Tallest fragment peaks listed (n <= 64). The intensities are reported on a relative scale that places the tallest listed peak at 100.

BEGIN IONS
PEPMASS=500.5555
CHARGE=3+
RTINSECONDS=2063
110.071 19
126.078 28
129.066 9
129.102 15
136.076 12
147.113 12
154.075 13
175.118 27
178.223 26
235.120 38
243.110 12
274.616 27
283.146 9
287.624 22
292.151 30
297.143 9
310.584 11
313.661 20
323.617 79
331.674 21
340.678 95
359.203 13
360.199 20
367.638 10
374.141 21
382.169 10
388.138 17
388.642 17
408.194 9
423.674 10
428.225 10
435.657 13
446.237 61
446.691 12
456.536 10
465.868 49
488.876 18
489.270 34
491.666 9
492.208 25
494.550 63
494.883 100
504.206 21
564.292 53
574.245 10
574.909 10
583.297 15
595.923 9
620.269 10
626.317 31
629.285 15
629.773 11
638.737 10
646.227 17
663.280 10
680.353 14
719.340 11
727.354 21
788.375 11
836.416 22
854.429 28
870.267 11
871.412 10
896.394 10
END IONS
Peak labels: imm. H at 110.071, y(1) at 175.118, b(2) at 243.110, y(4) 2+ at 313.661, b(5) 2+ at 323.617, b(6) 2+ at 388.138, precursor-H2O 3+ at 494.550, precursor-NH3 3+ at 494.883, y(7) 2+ at 504.206, y(9)-H2O 2+ at 620.269, y(4) at 626.317, b(5) at 646.227, y(6)-H2O at 836.416, y(6) at 854.429
Suggested sequence: NQLHDEVHQWR + a calcium ion in place of two protons (+37.947 Da) (site open) (0.90)
Organism: Mus musculus; Neutral mass: 1498.645 Da

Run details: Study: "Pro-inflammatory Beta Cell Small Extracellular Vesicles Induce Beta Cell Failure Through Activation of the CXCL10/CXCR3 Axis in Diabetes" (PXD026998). Organism of origin: Mus musculus. Conditions of this sample: strain: MIN6; material: small extracellular vesicles from beta cells. Enzyme: trypsin. Which instrument and fragmentation? Orbitrap Fusion Lumos and HCD.